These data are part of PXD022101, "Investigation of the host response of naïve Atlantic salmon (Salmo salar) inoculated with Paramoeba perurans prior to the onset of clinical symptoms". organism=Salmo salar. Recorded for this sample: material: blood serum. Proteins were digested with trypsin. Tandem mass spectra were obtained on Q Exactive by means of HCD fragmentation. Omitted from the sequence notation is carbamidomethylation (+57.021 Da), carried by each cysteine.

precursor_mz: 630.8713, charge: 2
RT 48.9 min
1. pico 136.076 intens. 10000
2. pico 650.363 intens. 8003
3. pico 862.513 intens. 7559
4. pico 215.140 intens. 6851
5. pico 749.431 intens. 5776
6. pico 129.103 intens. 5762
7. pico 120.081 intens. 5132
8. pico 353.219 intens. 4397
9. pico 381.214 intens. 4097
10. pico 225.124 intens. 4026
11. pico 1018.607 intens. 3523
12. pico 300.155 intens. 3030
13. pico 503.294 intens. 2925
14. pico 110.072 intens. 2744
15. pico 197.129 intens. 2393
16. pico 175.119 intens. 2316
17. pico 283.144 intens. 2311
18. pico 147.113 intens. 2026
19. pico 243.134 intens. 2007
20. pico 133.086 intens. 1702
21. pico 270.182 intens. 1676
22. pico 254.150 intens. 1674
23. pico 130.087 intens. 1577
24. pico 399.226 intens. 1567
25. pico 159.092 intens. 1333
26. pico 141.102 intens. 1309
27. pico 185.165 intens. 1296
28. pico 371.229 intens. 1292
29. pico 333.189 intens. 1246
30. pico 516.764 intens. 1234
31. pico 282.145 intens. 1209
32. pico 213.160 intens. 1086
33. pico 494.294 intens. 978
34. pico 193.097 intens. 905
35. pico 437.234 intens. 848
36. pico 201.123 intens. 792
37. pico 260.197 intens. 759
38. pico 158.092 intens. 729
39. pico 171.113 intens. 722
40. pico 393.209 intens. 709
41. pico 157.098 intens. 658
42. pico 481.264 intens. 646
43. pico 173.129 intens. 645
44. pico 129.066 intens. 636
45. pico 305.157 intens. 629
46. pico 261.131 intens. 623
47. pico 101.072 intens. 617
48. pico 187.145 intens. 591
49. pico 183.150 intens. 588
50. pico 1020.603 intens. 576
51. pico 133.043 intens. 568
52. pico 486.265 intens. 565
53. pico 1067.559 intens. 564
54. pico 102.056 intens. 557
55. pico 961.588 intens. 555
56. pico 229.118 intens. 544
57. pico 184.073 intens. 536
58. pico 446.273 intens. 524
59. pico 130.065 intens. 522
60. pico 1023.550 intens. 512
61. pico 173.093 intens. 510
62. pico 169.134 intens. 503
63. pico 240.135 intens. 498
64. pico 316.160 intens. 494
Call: ELGVLVFGIGTR (near certain)
Precursor mass error: +3.4 ppm; Explained intensity: 62%; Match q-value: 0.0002; Precursor neutral mass: 1259.728 Da
Fragment matches: 102.056 -> a1; 120.081 -> F immonium; 129.103 -> int(GV-CO); 157.098 -> int(GV); 158.092 -> y1-NH3; 171.113 -> int(LG); 175.119 -> y1; 185.165 -> int(VL-CO); 213.160 -> int(VL); 215.140 -> a2; 225.124 -> b2-H2O; 243.134 -> b2; 270.182 -> int(LGV); 282.145 -> b3-H2O; 300.155 -> b3; 316.160 -> y3-NH3; 333.189 -> y3; 371.229 -> a4; 381.214 -> b4-H2O; 399.226 -> b4; 446.273 -> y4; 486.265 -> y5-NH3; 494.294 -> b5-H2O; 503.294 -> y5; 650.363 -> y6; 749.431 -> y7; 862.513 -> y8; 961.588 -> y9; 1018.607 -> y10